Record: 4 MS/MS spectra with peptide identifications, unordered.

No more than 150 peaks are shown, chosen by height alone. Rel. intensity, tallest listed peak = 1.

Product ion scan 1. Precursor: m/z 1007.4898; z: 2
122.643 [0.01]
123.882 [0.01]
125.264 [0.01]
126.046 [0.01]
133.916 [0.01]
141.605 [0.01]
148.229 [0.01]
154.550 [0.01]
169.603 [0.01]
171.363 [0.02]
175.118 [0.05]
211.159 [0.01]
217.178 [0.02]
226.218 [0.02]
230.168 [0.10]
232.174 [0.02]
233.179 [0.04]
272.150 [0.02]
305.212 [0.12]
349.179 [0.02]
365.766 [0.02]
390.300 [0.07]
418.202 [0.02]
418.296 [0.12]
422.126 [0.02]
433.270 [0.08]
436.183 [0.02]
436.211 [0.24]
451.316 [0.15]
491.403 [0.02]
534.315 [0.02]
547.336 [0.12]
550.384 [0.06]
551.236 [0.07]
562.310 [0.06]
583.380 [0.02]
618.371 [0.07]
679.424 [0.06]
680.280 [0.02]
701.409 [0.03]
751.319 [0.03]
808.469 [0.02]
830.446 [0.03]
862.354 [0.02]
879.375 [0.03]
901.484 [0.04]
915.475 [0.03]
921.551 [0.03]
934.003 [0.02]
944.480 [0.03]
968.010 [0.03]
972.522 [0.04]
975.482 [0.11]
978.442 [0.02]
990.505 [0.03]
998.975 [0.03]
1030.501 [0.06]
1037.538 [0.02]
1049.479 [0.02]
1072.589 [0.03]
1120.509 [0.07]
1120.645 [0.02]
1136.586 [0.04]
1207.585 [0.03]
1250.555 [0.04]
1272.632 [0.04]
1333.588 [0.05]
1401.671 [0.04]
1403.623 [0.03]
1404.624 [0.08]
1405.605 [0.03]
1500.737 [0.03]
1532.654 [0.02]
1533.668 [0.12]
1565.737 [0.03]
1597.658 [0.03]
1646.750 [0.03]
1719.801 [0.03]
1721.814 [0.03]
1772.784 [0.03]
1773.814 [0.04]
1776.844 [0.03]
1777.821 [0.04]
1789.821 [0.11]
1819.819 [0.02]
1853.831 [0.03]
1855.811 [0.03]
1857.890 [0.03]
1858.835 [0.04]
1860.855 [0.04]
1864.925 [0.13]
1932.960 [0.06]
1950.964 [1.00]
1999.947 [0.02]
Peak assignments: y1 = 175.118, y3 = 349.179, y4 = 436.211, y5 = 551.236, y6 = 680.280, y7 = 751.319, y8 = 879.375, y9 = 978.442, y10 = 1049.479, y11 = 1120.509, b1 = 418.296, b2 = 547.336, b3 = 618.371, y4-18 = 418.202, y8-17 = 862.354, y14-64 = 1403.623, b4-64 = 701.409, b6-64 = 901.484, b7-64 = 972.522, a1 = 390.300, prec-64^2+ = 975.482, prec-17^2+ = 998.975, cleaved tag = 305.212
Candidate: (tmtpro)-LEAM(ox)EAAVQAEDSSSR
Conf.: 0.99

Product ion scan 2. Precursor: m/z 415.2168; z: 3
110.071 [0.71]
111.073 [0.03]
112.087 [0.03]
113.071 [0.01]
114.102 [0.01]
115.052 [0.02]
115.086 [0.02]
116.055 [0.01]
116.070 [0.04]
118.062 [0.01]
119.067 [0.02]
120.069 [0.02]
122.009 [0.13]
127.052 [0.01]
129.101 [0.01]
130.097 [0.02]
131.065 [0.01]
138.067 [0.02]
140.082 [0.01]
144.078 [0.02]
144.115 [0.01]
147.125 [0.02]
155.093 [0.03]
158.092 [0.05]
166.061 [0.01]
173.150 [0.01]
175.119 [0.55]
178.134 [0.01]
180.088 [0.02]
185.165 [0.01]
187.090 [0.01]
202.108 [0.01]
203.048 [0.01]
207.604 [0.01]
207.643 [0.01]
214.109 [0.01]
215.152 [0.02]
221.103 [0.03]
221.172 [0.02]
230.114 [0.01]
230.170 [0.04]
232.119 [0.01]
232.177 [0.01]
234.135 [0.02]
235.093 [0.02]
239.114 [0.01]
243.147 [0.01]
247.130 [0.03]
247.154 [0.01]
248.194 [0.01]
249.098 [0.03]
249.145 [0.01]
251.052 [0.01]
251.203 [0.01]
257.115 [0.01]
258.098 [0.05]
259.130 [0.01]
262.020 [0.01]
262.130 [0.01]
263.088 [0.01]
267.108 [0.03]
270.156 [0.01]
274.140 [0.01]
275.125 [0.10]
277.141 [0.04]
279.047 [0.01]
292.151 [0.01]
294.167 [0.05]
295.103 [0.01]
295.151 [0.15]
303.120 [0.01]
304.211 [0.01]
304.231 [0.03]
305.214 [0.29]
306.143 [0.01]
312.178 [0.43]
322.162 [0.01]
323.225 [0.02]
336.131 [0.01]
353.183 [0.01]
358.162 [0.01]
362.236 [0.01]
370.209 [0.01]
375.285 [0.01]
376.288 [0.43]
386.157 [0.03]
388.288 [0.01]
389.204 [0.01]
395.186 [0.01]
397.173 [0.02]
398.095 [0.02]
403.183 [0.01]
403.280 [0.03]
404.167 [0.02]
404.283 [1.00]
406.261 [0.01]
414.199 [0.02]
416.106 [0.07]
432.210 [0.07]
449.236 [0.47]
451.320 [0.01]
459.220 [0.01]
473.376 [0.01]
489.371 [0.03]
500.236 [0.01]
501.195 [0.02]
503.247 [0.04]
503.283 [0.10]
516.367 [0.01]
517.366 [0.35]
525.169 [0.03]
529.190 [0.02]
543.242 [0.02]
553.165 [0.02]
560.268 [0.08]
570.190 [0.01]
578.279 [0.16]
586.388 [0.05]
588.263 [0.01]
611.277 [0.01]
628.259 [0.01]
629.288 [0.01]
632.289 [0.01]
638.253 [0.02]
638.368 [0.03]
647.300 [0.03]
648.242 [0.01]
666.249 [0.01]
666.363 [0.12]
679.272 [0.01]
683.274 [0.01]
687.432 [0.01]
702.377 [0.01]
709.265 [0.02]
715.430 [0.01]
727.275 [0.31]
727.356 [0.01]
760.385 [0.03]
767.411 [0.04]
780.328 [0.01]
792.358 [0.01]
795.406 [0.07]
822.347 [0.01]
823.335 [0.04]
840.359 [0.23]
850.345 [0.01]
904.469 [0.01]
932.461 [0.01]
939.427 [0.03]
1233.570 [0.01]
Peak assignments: y1 = 175.119, y2 = 312.178, y3 = 449.236, y4 = 578.279, y5 = 727.275, y6 = 840.359, b1 = 404.283, b2 = 517.366, b3 = 666.363, b4 = 795.406, b5 = 932.461, y1-17 = 158.092, y2-18 = 294.167, y2-17 = 295.151, y3-17 = 432.210, y4-18 = 560.268, y5-18 = 709.265, y6-18 = 822.347, y6-17 = 823.335, a1 = 376.288, a2 = 489.371, a3 = 638.368, a4 = 767.411, a5 = 904.469, int LC[+45.9877]-28 = 235.093, int EH-28 = 239.114, int HH-28 = 247.130, int EH-18 = 249.098, int C[+45.9877]E-28 = 251.052, int LC[+45.9877] = 263.088, int EH = 267.108, int HH = 275.125, int C[+45.9877]E = 279.047, int EHH-18 = 386.157, int C[+45.9877]EH-18 = 398.095, int EHH = 404.167, int C[+45.9877]EH = 416.106, int LC[+45.9877]EH = 529.190, int C[+45.9877]EHH = 553.165, Imm-H = 110.071, Imm-R-17 = 112.087, cleaved tag = 305.214, Imm-H isotope = 111.073
Candidate: [+304.2071]-VLC[+45.9877]EHHR
Conf.: 0.90

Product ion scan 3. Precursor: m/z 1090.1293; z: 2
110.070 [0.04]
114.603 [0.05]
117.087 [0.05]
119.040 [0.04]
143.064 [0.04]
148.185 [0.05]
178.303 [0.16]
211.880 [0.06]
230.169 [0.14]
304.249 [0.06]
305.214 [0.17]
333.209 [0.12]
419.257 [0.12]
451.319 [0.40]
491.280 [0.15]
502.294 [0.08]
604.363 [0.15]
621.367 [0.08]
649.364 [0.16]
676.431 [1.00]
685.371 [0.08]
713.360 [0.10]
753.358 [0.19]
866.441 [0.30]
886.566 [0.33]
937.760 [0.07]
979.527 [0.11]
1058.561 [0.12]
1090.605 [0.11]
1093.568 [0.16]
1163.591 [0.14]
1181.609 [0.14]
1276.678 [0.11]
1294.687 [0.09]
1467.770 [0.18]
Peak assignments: y1 = 451.319, y3 = 676.431, y5 = 886.566, b2 = 491.280, b3 = 604.363, b4 = 753.358, b5 = 866.441, b6 = 979.527, b7 = 1093.568, cleaved tag = 305.214
Candidate: [+304.2071]-DALC[+45.9877]LINSIPLPQK[+304.2071]
Conf.: 0.90

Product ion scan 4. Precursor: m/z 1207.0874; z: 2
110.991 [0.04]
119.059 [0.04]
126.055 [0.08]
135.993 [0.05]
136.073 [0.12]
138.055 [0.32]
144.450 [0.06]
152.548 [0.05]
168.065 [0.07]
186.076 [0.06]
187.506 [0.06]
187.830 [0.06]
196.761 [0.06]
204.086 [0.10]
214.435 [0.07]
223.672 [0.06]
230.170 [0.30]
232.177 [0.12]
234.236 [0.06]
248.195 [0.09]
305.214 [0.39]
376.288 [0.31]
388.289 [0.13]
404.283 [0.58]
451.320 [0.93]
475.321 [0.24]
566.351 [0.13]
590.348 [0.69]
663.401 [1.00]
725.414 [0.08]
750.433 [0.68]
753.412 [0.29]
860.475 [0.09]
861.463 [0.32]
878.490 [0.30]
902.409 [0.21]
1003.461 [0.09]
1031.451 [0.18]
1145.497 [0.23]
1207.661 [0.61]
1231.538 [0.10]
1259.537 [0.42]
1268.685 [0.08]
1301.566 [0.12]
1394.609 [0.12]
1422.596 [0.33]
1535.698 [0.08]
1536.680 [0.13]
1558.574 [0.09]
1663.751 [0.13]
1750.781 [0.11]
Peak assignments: y1 = 451.320, y2 = 566.351, y3 = 663.401, y4 = 750.433, y5 = 878.490, y8 = 1268.685, b1 = 404.283, b2 = 475.321, b3 = 590.348, b4 = 753.412, b5 = 902.409, b6 = 1031.451, b7 = 1145.497, b8 = 1259.537, b9 = 1422.596, b10 = 1535.698, b11 = 1663.751, b12 = 1750.781, y5-18 = 860.475, y5-17 = 861.463, a1 = 376.288, a4 = 725.414, a6 = 1003.461, a8 = 1231.538, a9 = 1394.609, cleaved tag = 305.214
Candidate: [+304.2071]-VADYC[+45.9877]ENNYIQSPDK[+304.2071]
Conf.: 0.90

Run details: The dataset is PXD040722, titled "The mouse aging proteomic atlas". The sample originates from Mus musculus. Tissue pulverised in liquid nitrogen; whole-tissue lysate in Laemmli buffer or low-soluble fraction after SDS/water washes; S-Trap trypsin digestion, TMT16plex labelling, high-pH RP fractionation; nano-LC C18 on Orbitrap Fusion Lumos, positive DDA. Enzymatic digestion was performed using trypsin. Spectra were acquired on Orbitrap Fusion Lumos.